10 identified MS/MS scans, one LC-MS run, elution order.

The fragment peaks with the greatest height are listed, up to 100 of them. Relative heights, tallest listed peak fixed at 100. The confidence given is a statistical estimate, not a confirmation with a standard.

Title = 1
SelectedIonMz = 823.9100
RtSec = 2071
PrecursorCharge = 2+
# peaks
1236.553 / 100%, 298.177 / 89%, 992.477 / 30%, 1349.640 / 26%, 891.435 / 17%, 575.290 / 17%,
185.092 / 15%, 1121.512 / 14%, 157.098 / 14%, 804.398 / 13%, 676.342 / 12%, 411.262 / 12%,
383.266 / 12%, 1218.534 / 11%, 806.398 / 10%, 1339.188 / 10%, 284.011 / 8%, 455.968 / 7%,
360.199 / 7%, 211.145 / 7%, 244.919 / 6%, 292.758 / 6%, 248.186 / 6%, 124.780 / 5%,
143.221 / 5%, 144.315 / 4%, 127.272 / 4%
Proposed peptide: SPLIDETSQTGGTGQR, 90%
Theoretical neutral mass: 1645.7907 Da
Explained peaks: a2+ (157.10); b2+ (185.09); internal-PL (211.15); b3+ (298.18); y3+ (360.20); a4+ (383.27); b4+ (411.26); y6+ (575.29); y7+ (676.34); y8+ (804.40); y9+ (891.44); y10+ (992.48); y11+ (1121.51); y12-H2O+ (1218.53); y12+ (1236.55); y13+ (1349.64)

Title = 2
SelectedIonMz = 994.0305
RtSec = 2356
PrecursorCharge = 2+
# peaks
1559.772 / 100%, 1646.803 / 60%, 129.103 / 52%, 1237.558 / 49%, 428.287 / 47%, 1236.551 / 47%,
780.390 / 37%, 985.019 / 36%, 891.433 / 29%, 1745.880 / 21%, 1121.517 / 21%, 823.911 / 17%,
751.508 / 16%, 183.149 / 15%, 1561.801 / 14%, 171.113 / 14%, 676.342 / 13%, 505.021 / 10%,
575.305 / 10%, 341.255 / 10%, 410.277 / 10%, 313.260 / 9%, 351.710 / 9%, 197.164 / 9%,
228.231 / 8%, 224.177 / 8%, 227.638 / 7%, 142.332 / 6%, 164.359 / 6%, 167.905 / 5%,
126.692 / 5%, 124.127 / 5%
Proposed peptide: KIVSPLIDETSQTGGTGQR, 90%
Theoretical neutral mass: 1986.0382 Da
Explained peaks: b2-H2O+ (224.18); a3+ (313.26); b3+ (341.26); b4-H2O+ (410.28); b4+ (428.29); y7+ (676.34); b7+ (751.51); y15++ (780.39); y16++ (823.91); y9+ (891.43); parent-H2O++ (985.02); y11+ (1121.52); y12+ (1236.55); y12+ isotope (1237.56); y15+ (1559.77); y16+ (1646.80); y17+ (1745.88)

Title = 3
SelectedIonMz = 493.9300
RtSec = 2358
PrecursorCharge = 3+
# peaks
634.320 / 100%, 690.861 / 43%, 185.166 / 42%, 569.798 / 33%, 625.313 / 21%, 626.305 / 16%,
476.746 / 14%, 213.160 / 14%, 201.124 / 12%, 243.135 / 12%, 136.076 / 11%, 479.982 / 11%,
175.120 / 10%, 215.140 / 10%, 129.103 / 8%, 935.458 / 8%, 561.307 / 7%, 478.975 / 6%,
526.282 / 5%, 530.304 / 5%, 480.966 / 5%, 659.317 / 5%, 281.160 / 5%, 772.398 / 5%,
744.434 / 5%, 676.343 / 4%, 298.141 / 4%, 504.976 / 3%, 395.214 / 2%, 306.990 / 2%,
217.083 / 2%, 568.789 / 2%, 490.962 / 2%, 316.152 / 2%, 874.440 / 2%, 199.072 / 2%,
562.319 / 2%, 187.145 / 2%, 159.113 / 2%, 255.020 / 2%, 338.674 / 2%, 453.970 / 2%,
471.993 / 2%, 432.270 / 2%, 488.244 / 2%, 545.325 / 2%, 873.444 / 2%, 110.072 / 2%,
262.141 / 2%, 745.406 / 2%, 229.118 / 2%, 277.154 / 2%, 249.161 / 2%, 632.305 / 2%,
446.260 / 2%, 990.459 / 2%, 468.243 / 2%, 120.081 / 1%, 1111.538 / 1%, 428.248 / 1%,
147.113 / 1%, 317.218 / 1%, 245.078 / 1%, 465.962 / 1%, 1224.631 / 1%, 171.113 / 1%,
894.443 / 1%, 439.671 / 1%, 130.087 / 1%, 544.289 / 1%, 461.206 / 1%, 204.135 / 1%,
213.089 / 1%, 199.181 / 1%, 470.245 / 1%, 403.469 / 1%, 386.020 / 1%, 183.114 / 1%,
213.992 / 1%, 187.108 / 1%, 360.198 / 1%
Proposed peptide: VLESVYIDETRR, 90%
Theoretical neutral mass: 1478.7729 Da
Explained peaks: imm Y (136.08); internal-SV-CO (159.11); y1+ (175.12); a2+ (185.17); internal-SV (187.11); internal-ES-H2O (199.07); internal-ID-CO (201.12); b2+ (213.16); internal-LE-CO (215.14); internal-ES (217.08); internal-ID (229.12); internal-LE (243.14); internal-DE (245.08); internal-YI-CO (249.16); internal-YI (277.15); y4++ (281.16); internal-ESV-H2O (298.14); internal-ESV (316.15); y5++ (338.67); y6++ (395.21); y3+ (432.27); y7++ (476.75); y8++ (526.28); y4-NH3+ (544.29); y4+ (561.31); y9++ (569.80); y10-H2O++ (625.31); y10++ (634.32); y5-NH3+ (659.32); y5+ (676.34); y11++ (690.86); y6-NH3+ (772.40); y7-NH3+ (935.46)

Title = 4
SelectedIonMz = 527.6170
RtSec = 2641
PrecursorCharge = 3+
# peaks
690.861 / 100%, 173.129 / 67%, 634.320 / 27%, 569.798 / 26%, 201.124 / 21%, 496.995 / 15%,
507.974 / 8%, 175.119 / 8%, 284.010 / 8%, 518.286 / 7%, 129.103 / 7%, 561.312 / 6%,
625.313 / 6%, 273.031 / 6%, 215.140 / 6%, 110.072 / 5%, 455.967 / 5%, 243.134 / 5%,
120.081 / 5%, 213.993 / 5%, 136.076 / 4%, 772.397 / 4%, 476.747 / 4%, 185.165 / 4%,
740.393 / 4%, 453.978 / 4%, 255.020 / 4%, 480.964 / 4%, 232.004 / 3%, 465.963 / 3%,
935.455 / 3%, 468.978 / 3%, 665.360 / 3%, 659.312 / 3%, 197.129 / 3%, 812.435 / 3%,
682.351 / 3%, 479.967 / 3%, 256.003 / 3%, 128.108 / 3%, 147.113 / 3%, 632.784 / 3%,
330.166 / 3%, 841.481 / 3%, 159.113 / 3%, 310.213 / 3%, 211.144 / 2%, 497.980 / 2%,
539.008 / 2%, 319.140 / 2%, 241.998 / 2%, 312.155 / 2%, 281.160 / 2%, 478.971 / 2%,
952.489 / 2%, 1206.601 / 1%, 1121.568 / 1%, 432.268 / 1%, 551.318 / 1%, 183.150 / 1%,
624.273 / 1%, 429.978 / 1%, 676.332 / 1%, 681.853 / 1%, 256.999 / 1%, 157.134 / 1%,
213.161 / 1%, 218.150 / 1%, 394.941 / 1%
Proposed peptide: TVLESVYIDETRR, 99%
Theoretical neutral mass: 1579.8206 Da
Explained peaks: imm Y (136.08); a2+ (173.13); y1+ (175.12); internal-VL-CO (185.17); b2+ (201.12); internal-VL (213.16); internal-LE-CO (215.14); internal-LE (243.13); y4++ (281.16); internal-LES-H2O (312.16); internal-LES (330.17); y3+ (432.27); y7++ (476.75); y4+ (561.31); y9++ (569.80); y10-H2O++ (625.31); y10++ (634.32); y5-NH3+ (659.31); y11-H2O++ (681.85); y11-NH3++ (682.35); y11++ (690.86); y12++ (740.39); y6-NH3+ (772.40); y7-NH3+ (935.46); y7+ (952.49); y9-NH3+ (1121.57)

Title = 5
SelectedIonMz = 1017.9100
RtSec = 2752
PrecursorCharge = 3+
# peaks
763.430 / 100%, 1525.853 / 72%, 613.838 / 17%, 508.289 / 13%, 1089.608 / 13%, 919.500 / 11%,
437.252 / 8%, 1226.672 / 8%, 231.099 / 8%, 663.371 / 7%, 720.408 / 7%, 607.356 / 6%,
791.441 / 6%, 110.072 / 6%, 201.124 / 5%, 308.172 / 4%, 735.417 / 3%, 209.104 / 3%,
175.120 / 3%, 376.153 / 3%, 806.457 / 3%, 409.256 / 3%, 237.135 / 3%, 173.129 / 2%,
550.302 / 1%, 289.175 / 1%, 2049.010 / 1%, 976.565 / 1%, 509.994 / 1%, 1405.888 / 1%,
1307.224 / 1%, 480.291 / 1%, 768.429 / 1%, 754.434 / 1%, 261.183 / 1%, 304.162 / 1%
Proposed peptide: (+43.01)-KGRRAEEKPKFRSIVHAVQAGIFVER, 90%
Theoretical neutral mass: 3050.7002 Da
Explained peaks: imm H (110.07); internal-SI-CO (173.13); y1+ (175.12); internal-SI (201.12); internal-HA (209.10); internal-VH (237.14); y2+ (304.16); internal-VHA (308.17); internal-SIVH (437.25); y4+ (550.30); y11++ (613.84); y6+ (720.41); y14++ (763.43); y7+ (791.44); y8+ (919.50); y10+ (1089.61); y11+ (1226.67); y14+ (1525.85)

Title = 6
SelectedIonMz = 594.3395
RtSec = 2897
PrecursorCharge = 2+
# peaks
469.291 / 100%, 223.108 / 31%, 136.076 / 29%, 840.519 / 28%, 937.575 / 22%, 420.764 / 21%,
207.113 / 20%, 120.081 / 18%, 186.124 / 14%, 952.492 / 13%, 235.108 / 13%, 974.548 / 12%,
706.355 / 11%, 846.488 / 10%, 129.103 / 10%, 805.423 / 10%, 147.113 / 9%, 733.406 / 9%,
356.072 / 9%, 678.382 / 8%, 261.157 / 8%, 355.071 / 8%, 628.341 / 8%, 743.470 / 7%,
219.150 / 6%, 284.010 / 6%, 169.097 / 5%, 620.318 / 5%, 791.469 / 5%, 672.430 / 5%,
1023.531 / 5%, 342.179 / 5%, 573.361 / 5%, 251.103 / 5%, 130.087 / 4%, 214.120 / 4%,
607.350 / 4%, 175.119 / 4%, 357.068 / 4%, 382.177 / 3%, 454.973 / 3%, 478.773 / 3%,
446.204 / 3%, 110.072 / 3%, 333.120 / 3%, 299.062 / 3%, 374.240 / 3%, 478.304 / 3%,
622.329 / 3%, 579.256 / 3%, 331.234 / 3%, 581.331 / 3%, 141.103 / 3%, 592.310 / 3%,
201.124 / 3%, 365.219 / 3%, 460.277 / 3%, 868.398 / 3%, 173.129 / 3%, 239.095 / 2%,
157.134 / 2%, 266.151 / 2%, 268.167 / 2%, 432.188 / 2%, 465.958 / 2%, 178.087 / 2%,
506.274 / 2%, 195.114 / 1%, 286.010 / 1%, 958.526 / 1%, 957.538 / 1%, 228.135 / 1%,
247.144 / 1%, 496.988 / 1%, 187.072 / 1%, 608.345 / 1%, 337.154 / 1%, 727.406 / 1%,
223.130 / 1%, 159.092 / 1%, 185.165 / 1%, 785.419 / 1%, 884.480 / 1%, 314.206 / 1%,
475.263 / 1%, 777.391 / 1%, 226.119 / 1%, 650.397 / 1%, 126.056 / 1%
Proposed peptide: SYPPAVIEALK, 99%
Theoretical neutral mass: 1186.6598 Da
Explained peaks: y1-H2O+ (129.10); y1-NH3+ (130.09); imm Y (136.08); internal-PA-CO (141.10); y1+ (147.11); internal-PA (169.10); internal-PP (195.11); a2+ (223.11); b2+ (251.10); internal-PPA (266.15); internal-PAV (268.17); y3-NH3+ (314.21); y3+ (331.23); internal-PPAV (365.22); y8++ (420.76); y4+ (460.28); y9++ (469.29); internal-PPAVI (478.30); y5+ (573.36); internal-PAVIEA (581.33); internal-PPAVIE (607.35); y6+ (672.43); y7+ (743.47); y8+ (840.52); y9+ (937.58)

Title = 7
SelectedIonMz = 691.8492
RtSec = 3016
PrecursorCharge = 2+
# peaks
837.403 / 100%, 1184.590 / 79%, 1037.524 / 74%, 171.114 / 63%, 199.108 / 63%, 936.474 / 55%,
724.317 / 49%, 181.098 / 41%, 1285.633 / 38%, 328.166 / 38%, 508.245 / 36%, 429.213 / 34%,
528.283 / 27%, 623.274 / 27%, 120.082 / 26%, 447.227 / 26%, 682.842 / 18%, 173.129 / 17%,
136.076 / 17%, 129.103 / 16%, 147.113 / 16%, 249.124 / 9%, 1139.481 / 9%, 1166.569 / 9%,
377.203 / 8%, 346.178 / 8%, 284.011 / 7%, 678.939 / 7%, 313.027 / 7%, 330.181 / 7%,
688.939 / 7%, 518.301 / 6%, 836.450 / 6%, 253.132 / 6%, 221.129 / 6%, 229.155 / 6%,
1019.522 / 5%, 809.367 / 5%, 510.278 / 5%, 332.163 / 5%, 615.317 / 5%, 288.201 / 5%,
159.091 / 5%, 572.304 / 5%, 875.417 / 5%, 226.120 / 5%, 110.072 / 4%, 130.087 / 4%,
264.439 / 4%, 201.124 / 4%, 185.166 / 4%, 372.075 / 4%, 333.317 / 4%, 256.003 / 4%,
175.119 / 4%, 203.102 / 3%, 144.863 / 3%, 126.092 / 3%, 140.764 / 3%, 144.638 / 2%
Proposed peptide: PTFTVLTDMTEK, 99%
Theoretical neutral mass: 1381.6799 Da
Explained peaks: imm F (120.08); y1-H2O+ (129.10); y1-NH3+ (130.09); y1+ (147.11); a2+ (171.11); internal-TV-CO (173.13); b2-H2O+ (181.10); b2+ (199.11); internal-TV (201.12); internal-TF-CO (221.13); internal-TF (249.12); b3-H2O+ (328.17); b3+ (346.18); y3+ (377.20); b4-H2O+ (429.21); b4+ (447.23); y4+ (508.25); b5-H2O+ (528.28); y5+ (623.27); parent-H2O++ (682.84); y6+ (724.32); y7+ (837.40); y8+ (936.47); y9-H2O+ (1019.52); y9+ (1037.52); y10-H2O+ (1166.57); y10+ (1184.59); y11+ (1285.63)

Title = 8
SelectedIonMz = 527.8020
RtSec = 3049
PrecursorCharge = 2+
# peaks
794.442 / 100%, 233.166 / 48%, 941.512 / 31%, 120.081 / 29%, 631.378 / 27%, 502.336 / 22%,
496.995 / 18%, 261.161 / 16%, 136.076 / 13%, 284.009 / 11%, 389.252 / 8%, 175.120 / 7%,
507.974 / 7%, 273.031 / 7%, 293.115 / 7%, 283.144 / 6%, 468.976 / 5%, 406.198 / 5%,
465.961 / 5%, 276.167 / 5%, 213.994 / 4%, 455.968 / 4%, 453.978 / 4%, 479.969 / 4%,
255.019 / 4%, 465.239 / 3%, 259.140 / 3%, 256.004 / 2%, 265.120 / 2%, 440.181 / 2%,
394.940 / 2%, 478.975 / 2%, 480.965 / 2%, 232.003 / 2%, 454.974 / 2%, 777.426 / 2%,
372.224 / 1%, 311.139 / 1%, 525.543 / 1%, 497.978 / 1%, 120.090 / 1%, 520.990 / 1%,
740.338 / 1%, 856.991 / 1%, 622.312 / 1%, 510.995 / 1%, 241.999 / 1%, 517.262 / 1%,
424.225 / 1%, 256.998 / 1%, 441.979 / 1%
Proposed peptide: IFYELLTR, 99%
Theoretical neutral mass: 1053.5859 Da
Explained peaks: imm F (120.08); imm Y (136.08); y1+ (175.12); a2+ (233.17); y2-NH3+ (259.14); b2+ (261.16); internal-YE-CO (265.12); y2+ (276.17); internal-FY-CO (283.14); internal-YE (293.12); internal-FY (311.14); y3-NH3+ (372.22); y3+ (389.25); internal-YEL (406.20); b3+ (424.23); internal-FYE (440.18); y4+ (502.34); y5+ (631.38); y6+ (794.44); y7+ (941.51)

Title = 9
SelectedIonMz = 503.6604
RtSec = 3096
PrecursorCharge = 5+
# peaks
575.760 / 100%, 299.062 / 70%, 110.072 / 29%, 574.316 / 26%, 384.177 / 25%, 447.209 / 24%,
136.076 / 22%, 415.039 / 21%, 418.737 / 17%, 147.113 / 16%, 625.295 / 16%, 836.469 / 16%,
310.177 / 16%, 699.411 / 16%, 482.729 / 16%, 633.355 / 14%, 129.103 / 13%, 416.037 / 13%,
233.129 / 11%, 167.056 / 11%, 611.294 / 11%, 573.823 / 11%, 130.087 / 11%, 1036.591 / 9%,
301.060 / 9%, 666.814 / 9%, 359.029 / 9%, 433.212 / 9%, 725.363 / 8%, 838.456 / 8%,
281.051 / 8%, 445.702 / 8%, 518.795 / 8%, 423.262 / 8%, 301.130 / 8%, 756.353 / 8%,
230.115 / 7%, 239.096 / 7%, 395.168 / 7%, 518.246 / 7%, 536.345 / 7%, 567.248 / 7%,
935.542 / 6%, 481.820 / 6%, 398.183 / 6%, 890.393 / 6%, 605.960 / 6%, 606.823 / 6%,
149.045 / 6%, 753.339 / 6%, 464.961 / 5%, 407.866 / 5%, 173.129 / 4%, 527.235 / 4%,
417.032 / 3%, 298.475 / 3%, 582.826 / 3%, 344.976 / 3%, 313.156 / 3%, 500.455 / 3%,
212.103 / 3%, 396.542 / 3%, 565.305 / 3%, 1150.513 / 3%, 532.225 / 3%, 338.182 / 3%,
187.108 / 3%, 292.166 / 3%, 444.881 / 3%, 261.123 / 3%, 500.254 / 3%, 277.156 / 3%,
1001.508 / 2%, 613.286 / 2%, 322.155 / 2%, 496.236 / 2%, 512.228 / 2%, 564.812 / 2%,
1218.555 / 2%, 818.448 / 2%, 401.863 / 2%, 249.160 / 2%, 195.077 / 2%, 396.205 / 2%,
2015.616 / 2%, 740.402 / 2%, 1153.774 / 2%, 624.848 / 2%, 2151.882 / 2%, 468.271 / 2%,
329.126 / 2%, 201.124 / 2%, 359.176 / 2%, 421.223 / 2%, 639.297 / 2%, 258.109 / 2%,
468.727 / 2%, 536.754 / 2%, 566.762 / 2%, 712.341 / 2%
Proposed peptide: PYHNLMHAADVTQTVHYLLYK, 99%
Theoretical neutral mass: 2513.2525 Da
Explained peaks: imm H (110.07); y1-H2O+ (129.10); y1-NH3+ (130.09); imm Y (136.08); y1+ (147.11); internal-VT-CO (173.13); internal-VT (201.12); internal-TQ-H2O (212.10); internal-TQ (230.12); a2+ (233.13); internal-YL-CO (249.16); internal-AAD (258.11); b2+ (261.12); internal-YL (277.16); y2-H2O+ (292.17); b7+++ (298.48); internal-YH (301.13); y2+ (310.18); b5++ (313.16); b8+++ (322.16); internal-TVH (338.18); internal-NLM (359.18); b10+++ (384.18); internal-HAAD (395.17); b3+ (398.18); y6++ (418.74); y3+ (423.26); b7++ (447.21); y7++ (468.27); b8++ (482.73); internal-HNLM (496.24); parent-NH3^5 (500.25); parent-NH3^5 isotope (500.46); b4+ (512.23); b9++ (518.25); y8++ (518.80); y4+ (536.35); b10-NH3++ (567.25); y9-H2O++ (573.82); y9-NH3++ (574.32); b10++ (575.76); y9++ (582.83); b16+++ (605.96); b11++ (625.30); y10++ (633.36); b12-H2O++ (666.81); y5+ (699.41); y12++ (740.40); b6+ (756.35); y6+ (836.47); y7+ (935.54); y8+ (1036.59); b10+ (1150.51)

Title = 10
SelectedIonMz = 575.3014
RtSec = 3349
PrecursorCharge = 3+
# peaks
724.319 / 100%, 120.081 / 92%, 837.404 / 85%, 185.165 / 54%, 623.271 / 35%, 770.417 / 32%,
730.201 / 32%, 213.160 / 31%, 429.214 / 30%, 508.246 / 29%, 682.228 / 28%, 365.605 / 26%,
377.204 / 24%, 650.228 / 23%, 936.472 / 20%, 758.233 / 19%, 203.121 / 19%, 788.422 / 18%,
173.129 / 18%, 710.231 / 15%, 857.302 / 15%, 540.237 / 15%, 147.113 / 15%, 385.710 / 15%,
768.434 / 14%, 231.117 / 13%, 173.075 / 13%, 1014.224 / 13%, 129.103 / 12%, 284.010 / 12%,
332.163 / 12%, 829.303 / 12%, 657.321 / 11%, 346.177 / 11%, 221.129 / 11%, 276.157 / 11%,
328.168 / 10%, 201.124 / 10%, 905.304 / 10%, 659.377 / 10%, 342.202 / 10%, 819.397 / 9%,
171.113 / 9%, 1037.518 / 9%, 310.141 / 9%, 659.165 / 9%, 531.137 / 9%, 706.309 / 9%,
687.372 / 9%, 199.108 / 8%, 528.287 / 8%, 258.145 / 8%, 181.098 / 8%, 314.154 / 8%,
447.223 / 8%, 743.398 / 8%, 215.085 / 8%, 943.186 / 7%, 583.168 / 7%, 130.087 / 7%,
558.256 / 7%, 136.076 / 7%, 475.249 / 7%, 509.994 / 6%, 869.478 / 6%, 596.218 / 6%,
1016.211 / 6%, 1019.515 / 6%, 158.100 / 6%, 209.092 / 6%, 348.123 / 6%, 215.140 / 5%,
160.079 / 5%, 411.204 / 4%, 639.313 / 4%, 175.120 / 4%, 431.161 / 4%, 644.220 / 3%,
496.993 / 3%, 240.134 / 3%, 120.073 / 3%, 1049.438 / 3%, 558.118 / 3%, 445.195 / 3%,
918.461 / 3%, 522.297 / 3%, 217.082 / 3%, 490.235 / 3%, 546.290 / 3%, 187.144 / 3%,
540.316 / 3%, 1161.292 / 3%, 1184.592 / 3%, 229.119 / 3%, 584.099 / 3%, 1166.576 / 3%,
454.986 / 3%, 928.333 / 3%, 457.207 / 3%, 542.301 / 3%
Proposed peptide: IVEPTFTVLTDMTEK, 99%
Theoretical neutral mass: 1722.8750 Da
Explained peaks: imm F (120.08); y1-H2O+ (129.10); y1-NH3+ (130.09); y1+ (147.11); internal-PT-CO (171.11); internal-TV-CO (173.13); internal-PT-H2O (181.10); a2+ (185.17); internal-LT-CO (187.14); internal-PT (199.11); internal-TV (201.12); b2+ (213.16); internal-LT (215.14); internal-TD (217.08); internal-VE (229.12); y2-H2O+ (258.15); y2+ (276.16); internal-PTF-H2O (328.17); b3+ (342.20); internal-PTF (346.18); internal-TDM (348.12); y3+ (377.20); internal-PTFT (447.22); y4-H2O+ (490.24); y4+ (508.25); b5-H2O+ (522.30); internal-PTFTV (546.29); y5+ (623.27); a6+ (659.38); b6+ (687.37); y6-H2O+ (706.31); y6+ (724.32); b7-H2O+ (770.42); b7+ (788.42); y7-H2O+ (819.40); y7+ (837.40); b8-H2O+ (869.48); y8-H2O+ (918.46); y8+ (936.47); y9-H2O+ (1019.52); y9+ (1037.52); y10-H2O+ (1166.58); y10+ (1184.59)

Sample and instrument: The sample derives from Homo sapiens. Peptide fragmentation: HCD.